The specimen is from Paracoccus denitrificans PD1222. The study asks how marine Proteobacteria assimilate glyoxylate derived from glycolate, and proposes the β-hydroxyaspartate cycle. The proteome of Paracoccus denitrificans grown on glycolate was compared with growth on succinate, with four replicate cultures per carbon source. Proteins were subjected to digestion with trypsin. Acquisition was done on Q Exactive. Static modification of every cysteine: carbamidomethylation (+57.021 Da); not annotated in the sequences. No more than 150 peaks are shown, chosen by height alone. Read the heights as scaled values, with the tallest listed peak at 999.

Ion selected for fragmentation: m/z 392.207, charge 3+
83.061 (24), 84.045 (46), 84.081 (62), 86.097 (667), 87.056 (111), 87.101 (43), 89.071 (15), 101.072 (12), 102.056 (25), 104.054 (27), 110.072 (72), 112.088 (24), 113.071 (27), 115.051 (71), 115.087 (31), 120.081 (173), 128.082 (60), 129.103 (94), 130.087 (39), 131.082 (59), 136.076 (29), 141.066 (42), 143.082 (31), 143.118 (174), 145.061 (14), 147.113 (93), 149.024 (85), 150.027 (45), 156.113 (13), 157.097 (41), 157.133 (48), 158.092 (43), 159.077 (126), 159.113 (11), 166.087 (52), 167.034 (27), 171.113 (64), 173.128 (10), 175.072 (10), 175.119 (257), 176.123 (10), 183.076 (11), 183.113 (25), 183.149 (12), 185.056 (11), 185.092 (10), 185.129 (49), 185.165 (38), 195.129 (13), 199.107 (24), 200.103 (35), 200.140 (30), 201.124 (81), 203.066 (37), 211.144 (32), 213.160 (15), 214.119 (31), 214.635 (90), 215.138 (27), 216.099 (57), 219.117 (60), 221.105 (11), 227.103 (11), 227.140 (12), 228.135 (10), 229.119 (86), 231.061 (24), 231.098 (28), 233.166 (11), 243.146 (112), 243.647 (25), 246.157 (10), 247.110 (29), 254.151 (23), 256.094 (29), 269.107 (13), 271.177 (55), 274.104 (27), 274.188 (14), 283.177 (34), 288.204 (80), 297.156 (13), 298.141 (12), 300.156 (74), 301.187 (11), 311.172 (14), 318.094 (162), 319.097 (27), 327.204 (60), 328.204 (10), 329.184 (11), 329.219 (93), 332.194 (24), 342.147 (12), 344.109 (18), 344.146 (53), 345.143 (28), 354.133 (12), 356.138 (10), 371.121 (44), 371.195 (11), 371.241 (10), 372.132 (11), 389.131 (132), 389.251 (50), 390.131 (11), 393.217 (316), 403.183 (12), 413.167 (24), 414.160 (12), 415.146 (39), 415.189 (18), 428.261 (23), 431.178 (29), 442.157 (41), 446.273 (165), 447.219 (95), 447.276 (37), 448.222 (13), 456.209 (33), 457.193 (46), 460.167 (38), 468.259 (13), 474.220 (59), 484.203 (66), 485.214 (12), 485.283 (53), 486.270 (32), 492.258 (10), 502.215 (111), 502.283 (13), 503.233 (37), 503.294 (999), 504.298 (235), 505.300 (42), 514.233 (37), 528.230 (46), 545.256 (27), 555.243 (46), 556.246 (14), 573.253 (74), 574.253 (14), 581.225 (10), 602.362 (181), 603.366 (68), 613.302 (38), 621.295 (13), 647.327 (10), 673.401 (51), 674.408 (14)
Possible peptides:
#1 ASDDLAVGGTLR (confidence 99%)
PTMs: none
Formula: C48H83N15O19
Share of listed intensity explained: 67%
Taxon: Paracoccus denitrificans
Precursor neutral mass: 1173.599 Da
Peak annotations: y1 = 175.12; y2 = 288.20; y3 = 389.25; y3++ = 195.13; y4 = 446.27; y5 = 503.29; y6 = 602.36; y7 = 673.40; b2 = 159.08; b3 = 274.10; b4 = 389.13; b5 = 502.22; b6 = 573.25; y1-NH3 = 158.09; y2-NH3 = 271.18; y3-H2O = 371.24; y4-H2O = 428.26; y4-H2O++ = 214.64; y5-H2O = 485.28; y5-NH3 = 486.27; y5-H2O++ = 243.15; b2-H2O = 141.07; b3-H2O = 256.09; b4-H2O = 371.12; b5-H2O = 484.20; b6-H2O = 555.24; a2 = 131.08; a5 = 474.22; a6 = 545.26; internal GG-CO = 87.06; internal GG = 115.05; internal VG-CO = 129.10; internal AV-CO = 143.12; internal VG = 157.10; internal LA-CO = 157.13; internal AV = 171.11; internal SD-CO = 175.07; internal SD-H2O = 185.06; internal LA = 185.13; internal DL-CO = 201.12; internal SD = 203.07; internal VGG = 214.12; internal TL = 215.14; internal GGT = 216.10; internal AVG = 228.14; internal DL = 229.12; internal DD = 231.06; internal DLA = 300.16; internal SDD = 318.09; internal GGTL = 329.18; internal DDL = 344.15; internal SDDL = 431.18; immonium L/I = 86.10; immonium R-NH3 = 112.09; immonium L/I M+1 = 87.10; y1 M+1 = 176.12; y5-H2O++ M+1 = 243.65; internal SDD M+1 = 319.10; b4 M+1 = 390.13; y4 M+1 = 447.28; y5 M+1 = 504.30; y5 M+2 = 505.30; b6-H2O M+1 = 556.25; b6 M+1 = 574.25; y6 M+1 = 603.37; y7 M+1 = 674.41